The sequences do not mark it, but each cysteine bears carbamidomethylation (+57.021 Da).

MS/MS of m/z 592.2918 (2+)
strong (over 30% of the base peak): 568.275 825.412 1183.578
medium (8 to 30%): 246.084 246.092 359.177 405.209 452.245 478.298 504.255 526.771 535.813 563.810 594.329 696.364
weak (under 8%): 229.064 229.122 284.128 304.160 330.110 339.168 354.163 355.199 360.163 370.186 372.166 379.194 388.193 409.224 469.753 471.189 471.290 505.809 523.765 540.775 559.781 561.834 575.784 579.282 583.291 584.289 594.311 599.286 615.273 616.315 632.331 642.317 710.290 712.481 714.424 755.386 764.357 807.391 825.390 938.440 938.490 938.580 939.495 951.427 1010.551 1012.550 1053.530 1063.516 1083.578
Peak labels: 304.160 y2+ +ER; 405.209 y3+ +T; 568.275 y4+ +Y; 696.364 y5+ +K; 825.412 y6+ +E; 938.490 y7+ +I; 469.753 y7++; 526.771 y8++ +N; 246.092 b2+ +MN; 359.177 b3+ +I; 616.315 b5+ +EK; 807.391 y6-H2O+; 229.064 b2-NH3+; 471.189 b4-NH3+; 599.286 b5-NH3+; 583.291 prec-H2O++; 1183.578 prec+; 939.495 y7+ isotope
Putative peptide: MNIEKYTER (99%)
PTMs: none | Theoretical neutral mass: 1182.5703 Da | Bonds covered: 7 of 8 | From protein: Chaperone protein ClpB (clpB, Q57B27) | Residues the ladder does not order: E8-R9

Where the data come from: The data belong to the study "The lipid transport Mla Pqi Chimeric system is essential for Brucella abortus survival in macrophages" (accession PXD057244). The sample material stems from Brucella abortus. Sample details: material: cell lysate; extract: Strep-tag affinity pull-down of MpcA (MagStrep XT beads). The proteins were cleaved with trypsin. Instrument used: timsTOF Pro.